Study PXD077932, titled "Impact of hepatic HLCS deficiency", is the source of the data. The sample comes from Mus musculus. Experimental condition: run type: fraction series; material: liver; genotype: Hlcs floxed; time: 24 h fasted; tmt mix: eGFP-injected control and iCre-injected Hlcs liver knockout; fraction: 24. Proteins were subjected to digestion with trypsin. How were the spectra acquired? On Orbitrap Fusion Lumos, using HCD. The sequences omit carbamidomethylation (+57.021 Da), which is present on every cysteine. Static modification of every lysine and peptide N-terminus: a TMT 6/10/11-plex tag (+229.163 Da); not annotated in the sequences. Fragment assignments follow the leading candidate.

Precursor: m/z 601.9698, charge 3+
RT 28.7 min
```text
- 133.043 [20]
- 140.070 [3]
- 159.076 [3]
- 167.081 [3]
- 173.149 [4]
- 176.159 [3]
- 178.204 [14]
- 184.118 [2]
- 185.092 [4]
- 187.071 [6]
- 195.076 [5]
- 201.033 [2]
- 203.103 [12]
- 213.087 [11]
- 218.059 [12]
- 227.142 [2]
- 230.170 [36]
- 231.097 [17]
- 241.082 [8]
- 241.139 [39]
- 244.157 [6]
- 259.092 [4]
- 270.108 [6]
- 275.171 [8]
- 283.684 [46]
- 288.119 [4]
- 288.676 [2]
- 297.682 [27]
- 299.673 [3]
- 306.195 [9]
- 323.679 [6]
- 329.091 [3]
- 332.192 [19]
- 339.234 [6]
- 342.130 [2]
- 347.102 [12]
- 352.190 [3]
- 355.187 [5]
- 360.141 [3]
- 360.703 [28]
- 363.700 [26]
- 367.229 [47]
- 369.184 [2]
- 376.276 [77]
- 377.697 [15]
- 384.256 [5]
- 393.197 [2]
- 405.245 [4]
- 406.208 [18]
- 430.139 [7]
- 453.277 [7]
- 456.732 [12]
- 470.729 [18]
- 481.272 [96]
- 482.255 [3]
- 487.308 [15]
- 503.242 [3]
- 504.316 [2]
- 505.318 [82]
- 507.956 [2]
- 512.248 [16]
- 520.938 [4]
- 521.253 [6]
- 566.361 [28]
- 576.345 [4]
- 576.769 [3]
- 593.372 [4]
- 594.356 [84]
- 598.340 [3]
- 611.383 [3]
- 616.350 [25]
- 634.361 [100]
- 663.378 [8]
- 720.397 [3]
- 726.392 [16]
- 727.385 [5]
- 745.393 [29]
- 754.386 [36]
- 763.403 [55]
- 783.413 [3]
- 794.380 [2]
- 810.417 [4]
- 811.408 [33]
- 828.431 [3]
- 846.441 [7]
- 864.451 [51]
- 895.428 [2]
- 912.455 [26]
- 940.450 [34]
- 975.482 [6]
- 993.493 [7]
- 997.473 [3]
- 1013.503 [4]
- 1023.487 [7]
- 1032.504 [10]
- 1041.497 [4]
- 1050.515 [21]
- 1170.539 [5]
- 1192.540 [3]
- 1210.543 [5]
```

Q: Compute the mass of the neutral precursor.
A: The expression (m/z − 1.00728) × 3 evaluates to 1802.888 Da.

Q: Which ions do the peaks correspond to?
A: 133.043 imm(C(cam)); 159.076 internal-GE-28; 184.118 b1^2+; 187.071 internal-GE; 203.103 internal-ET-28; 213.087 internal-ET-18; 218.059 internal-CG; 230.170 whole tag; 231.097 internal-ET; 241.082 internal-EE-18; 241.139 b2^2+; 244.157 y2-18^2+; 259.092 internal-EE; 270.108 internal-GET-18; 288.119 internal-GET; 288.676 b3-18^2+; 297.682 b3^2+; 329.091 internal-CGE-18; 339.234 a1; 342.130 internal-ETE-18; 347.102 internal-CGE; 360.141 internal-ETE; 367.229 b1; 369.184 b4-17^2+; 376.276 y1; 377.697 b4^2+; 406.208 b5^2+; 453.277 a2; 470.729 b6^2+; 481.272 b2; 487.308 y2-18; 505.318 y2; 512.248 b7-18^2+; 521.253 b7^2+; 566.361 a3; 576.345 b3-18; 576.769 b8-18^2+; 594.356 b3; 616.350 y3-18; 634.361 y3; 726.392 a4; 745.393 y4-18; 754.386 b4; 763.403 y4; 783.413 a5; 794.380 b5-17; 811.408 b5; 846.441 y5-18; 864.451 y5; 912.455 a6; 940.450 b6; 975.482 y6-18; 993.493 y6; 1013.503 a7; 1023.487 b7-18; 1032.504 y7-18; 1041.497 b7; 1050.515 y7; 1170.539 b8; 1192.540 y8-18; 1210.543 y8

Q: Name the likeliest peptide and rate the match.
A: {"HNLCGETEEEK": 0.99}

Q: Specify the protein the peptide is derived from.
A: Glutathione S-transferase Mu 4 (Gstm4, Q8R5I6), residues 84 to 94.

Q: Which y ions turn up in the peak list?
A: y1, y2, y3, y4, y5, y6, y7 and y8.